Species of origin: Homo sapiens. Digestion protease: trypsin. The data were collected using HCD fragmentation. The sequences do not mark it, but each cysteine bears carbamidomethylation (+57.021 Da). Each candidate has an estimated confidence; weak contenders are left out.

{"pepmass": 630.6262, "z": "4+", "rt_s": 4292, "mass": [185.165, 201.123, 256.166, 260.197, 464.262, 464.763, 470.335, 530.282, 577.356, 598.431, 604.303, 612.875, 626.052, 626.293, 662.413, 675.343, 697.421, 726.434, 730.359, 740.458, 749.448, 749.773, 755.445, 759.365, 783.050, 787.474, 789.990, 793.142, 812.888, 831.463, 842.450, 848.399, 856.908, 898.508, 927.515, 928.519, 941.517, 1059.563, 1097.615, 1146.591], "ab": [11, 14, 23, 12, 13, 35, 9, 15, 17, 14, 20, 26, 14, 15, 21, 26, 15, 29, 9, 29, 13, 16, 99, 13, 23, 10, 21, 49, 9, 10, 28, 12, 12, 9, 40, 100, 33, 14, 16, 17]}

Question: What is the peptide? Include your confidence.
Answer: (+43.01)-VISSANRAVVGVVAGGGRIDKPILK [confident, 99%]

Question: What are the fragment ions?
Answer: 755.445 -> y23(3+); 793.142 -> y24(3+); 941.517 -> b9; 740.458 -> y15(2+); 726.434 -> y22(3+); 842.450 -> b8; 612.875 -> y12(2+); 256.166 -> b2; 789.990 -> y16(2+); 662.413 -> y13(2+); 577.356 -> y11(2+); 1097.615 -> b11; 697.421 -> y21(3+); 201.123 -> internal IS; 598.431 -> y5; 260.197 -> y2; 470.335 -> y4

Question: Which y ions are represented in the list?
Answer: y2, y4, y5, y11, y12, y13, y15, y16, y21, y22, y23 and y24.